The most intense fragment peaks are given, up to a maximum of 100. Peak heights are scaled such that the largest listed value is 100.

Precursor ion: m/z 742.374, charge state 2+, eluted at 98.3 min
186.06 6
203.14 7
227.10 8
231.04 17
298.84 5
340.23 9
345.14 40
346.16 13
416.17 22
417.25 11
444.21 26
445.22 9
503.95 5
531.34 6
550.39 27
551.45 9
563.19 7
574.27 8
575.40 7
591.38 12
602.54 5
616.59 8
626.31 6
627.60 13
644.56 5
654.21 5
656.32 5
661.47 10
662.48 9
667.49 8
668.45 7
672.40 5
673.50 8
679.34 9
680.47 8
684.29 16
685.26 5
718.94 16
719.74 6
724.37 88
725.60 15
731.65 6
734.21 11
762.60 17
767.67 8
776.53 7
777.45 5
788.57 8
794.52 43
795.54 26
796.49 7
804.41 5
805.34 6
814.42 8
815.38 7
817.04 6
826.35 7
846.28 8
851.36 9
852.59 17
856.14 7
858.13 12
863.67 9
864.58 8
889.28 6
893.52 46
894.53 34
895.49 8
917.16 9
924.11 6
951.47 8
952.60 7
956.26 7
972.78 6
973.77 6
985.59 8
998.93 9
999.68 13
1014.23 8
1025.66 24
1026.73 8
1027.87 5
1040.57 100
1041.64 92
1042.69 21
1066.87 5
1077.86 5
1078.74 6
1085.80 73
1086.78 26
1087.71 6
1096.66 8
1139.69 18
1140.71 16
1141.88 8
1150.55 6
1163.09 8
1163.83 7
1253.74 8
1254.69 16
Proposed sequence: TENVFVDEPLIHA (0.99)
Modifications: none
Formula: C67H102N16O22
Intensity explained: 35%
Cleavages seen: 9 of 12
Species: Homo sapiens
Measured neutral mass: 1482.733 Da
Cleavage: one end was not made by the enzyme
Residues whose order the peaks leave open: T1-E2, P9-L10, H12-A13
Assignments: 203.14 a2, 227.10 y2, 231.04 b2, 340.23 y3, 345.14 b3, 416.17 a4, 444.21 b4, 445.22 b4+i, 550.39 y5, 551.45 y5+i, 574.27 b5-NH3, 591.38 b5, 627.60 y11²⁺, 672.40 b6-H2O, 679.34 y6, 794.52 y7, 795.54 y7+i, 805.34 b7, 893.52 y8, 1040.57 y9, 1139.69 y10, 1140.71 y10+i, 1253.74 y11

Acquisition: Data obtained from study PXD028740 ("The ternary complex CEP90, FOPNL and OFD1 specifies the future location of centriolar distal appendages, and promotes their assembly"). Biological source: Homo sapiens. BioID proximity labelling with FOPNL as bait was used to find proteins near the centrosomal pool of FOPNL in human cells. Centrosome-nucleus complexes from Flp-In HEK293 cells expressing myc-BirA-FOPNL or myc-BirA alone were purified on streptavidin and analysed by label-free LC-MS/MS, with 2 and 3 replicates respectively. Experimental condition: strain: HEK293 Flp-In T-REx; material: centrosome-nucleus complexes; extract: streptavidin pull-down (BioID). Protein digestion was performed with trypsin. Acquired on Orbitrap Fusion with CID. Expect fragment mass errors of up to 0.5 m/z.